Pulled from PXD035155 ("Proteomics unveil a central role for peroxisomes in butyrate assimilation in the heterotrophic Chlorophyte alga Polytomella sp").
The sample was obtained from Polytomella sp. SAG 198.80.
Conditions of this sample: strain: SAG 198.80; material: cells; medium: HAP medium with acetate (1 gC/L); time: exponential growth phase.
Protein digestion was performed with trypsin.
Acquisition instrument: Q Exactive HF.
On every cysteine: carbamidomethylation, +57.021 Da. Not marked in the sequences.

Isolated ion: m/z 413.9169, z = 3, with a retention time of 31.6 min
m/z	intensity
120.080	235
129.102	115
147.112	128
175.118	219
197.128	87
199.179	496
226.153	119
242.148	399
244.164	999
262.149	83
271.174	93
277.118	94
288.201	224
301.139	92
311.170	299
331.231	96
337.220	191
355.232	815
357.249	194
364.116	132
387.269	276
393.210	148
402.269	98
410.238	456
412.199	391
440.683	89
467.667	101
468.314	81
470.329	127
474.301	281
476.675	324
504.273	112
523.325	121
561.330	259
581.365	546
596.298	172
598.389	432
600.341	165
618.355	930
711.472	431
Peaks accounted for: 175.118: y1; 271.174: y2-NH3; 288.201: y2; 311.170: b3; 387.269: y3; 393.210: b4-NH3; 410.238: b4; 474.301: y4; 523.325: b5; 561.330: y5; 600.341: y6-H2O; 618.355: y6
Peptide candidates:
* NPVVIVGSSVLR | very strong, 99%
Molecular formula: C55H98N16O16; Mass error: -4.7 ppm; Intensity explained: 33%; Cleavages seen: 9 of 11; Protein match: 4Fe-4S Mo/W bis-MGD-type domain-containing protein (PPAR00522_LOCUS2517, A0A7S0YAQ0); Precursor neutral mass: 1238.729 Da